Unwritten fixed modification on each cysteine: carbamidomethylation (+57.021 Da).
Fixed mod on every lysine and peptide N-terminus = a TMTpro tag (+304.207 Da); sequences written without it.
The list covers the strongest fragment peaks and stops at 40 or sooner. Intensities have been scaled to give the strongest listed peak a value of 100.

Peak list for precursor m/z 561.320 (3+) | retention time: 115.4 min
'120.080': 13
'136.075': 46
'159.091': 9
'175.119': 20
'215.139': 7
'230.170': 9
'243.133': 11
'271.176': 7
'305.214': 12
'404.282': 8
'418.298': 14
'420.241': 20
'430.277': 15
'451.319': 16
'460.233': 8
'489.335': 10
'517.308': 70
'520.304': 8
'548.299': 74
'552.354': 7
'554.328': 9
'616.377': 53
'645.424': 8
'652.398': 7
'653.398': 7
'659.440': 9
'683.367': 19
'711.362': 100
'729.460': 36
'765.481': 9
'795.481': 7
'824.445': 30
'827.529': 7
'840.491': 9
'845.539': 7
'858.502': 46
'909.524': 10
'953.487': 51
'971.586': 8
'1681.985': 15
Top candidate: DQYLELVSAALR (firm, 99%)
PTMs: only the fixed ones
Share of listed intensity explained: 77%
Cleavages seen: 9 of 11
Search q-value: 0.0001
Protein match: Nitric oxide-associated protein 1 (Noa1, Q9JJG9)
Observed mass: 1680.938 Da
Order taken from the database: A9-L11
Fragment annotation: 711.362 (b3), 548.299 (b2), 517.308 (y5), 616.377 (y6), 953.487 (b5), 858.502 (y8), 136.075 (immonium Y), 729.460 (y7), 824.445 (b4), 420.241 (b1), 175.119 (y1), 683.367 (a3), 430.277 (y4), 305.214 (cleaved tag), 243.133 (internal LE), 840.491 (y8-H2O), 971.586 (y9), 520.304 (a2), 271.176 (y2-NH3), 215.139 (internal LE-CO)

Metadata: The sample was obtained from Mus musculus. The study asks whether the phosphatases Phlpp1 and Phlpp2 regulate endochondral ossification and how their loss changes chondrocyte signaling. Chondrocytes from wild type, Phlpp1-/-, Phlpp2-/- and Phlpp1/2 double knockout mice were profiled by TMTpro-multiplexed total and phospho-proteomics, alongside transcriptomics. The sample: material: chondrocytes; extract: total protein (unenriched); fraction: 10. The protein sample was treated with trypsin for digestion. Tandem mass spectra were obtained on Orbitrap Fusion Lumos.